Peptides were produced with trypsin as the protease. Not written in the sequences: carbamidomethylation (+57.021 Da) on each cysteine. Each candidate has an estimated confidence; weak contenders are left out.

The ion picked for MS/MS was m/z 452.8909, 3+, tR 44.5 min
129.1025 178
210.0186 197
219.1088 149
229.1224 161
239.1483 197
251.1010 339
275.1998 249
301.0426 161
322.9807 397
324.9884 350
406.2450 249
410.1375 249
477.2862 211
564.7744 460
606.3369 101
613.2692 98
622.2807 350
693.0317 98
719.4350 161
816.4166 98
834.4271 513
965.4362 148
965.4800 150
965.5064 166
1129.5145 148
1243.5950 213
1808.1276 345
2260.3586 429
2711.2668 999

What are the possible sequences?
LDYMDIEAMKK, 99%

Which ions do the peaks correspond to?
y1-H2O 129.10, b2 229.12, y4²⁺ 239.15, y3 406.25, DYM internal 410.14, y4 477.29, y9²⁺ 564.77, y5 606.34, y10²⁺ 622.28, y7-H2O 816.42, y7 834.43, y8 965.48